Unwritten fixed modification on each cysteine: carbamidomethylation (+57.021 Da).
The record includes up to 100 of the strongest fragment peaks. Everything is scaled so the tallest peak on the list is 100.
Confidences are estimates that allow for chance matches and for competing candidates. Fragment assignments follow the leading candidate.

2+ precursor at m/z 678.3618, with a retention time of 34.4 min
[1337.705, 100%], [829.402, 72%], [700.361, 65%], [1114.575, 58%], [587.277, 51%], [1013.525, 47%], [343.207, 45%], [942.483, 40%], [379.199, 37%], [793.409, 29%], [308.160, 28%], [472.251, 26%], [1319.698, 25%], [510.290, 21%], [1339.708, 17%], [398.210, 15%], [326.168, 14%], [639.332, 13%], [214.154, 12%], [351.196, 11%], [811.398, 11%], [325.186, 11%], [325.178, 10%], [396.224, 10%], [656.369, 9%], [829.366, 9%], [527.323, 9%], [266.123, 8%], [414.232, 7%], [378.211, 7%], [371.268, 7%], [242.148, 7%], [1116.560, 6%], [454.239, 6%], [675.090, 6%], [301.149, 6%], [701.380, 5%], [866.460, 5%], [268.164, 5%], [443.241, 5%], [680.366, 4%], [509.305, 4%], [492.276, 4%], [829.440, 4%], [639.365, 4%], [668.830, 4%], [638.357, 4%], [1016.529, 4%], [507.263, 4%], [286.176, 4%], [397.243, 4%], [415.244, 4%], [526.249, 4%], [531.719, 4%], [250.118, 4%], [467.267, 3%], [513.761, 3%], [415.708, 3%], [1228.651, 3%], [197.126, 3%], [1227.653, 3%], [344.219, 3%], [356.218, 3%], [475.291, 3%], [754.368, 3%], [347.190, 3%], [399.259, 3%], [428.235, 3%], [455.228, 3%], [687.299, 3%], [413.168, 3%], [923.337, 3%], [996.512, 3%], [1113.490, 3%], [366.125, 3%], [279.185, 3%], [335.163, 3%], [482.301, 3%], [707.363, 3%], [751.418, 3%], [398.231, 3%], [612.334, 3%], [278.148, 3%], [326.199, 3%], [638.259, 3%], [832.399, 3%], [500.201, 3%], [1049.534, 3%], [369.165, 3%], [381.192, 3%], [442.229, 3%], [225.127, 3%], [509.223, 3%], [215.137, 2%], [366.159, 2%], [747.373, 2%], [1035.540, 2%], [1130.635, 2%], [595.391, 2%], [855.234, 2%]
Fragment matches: 343.207 (y3), 472.251 (y4), 587.277 (y5), 700.361 (y6), 829.402 (y7), 942.483 (y8), 507.263 (y9++), 1114.575 (y10), 1227.653 (y11), 242.148 (b2), 414.232 (b4), 527.323 (b5), 656.369 (b6), 1013.525 (b9), 454.239 (y4-H2O), 455.228 (y4-NH3), 811.398 (y7-H2O), 996.512 (y9-NH3), 225.127 (b2-NH3), 325.186 (b3-H2O), 326.168 (b3-NH3), 396.224 (b4-H2O), 509.305 (b5-H2O), 510.290 (b5-NH3), 638.357 (b6-H2O), 639.332 (b6-NH3), 866.460 (b8-H2O), 214.154 (a2), 215.137 (int(LT)), 268.164 (int(LTA-H2O)), 286.176 (int(LTA)), 356.218 (int(LEI)), 399.259 (int(LTAL)), 413.168 (int(DEPA)), 1228.651 (y11 iso1)
Best hit: QLTALEIDEPAR (confidence 99%)
Modified residues: none
Mass error: -0.1 ppm
Backbone bonds with an ion: 9 of 11
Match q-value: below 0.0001
Source protein: Maleylpyruvate isomerase (CCNA_03683, A0A0H3CFM6)
Protein's organism: Caulobacter vibrioides

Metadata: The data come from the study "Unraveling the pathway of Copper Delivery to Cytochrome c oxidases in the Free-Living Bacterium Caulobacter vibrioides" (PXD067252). This one is from Caulobacter vibrioides NA1000. Sample details: strain: NA1000; material: whole cells. The proteins underwent trypsin digestion. Instrument of acquisition: timsTOF Pro.